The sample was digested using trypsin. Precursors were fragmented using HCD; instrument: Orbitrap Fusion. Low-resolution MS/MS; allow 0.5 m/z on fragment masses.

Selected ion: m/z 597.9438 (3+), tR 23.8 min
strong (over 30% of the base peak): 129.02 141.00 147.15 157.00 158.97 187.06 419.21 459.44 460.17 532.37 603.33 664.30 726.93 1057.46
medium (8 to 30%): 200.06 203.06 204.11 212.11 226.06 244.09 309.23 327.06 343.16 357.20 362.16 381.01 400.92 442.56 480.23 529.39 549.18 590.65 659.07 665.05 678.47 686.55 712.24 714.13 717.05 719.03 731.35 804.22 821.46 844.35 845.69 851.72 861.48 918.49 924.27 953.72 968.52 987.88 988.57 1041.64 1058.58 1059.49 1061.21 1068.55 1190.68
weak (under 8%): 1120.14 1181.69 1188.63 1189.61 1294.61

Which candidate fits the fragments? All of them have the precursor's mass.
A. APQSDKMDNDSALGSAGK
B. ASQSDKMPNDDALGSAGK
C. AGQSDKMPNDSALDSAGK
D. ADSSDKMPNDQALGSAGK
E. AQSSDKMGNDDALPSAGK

Select D (ADSSDKMPNDQALGSAGK). Ion types: b and y; matched: 9 for A, 11 for B, 7 for C, 13 for D and 8 for E.

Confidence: 99%
Peak labels: 129.02 [y1-H2O], 147.15 [y1], 158.97 [a2], 187.06 [b2], 204.11 [y2], 343.16 [b4-H2O], 362.16 [y4], 419.21 [y5], 529.39 [y11(2+)], 532.37 [y6], 603.33 [y7], 659.07 [y13(2+)], 678.47 [b13-H2O(2+)], 731.35 [y8], 1057.46 [y11], 1058.58 [y11 isotope], 1188.63 [y12]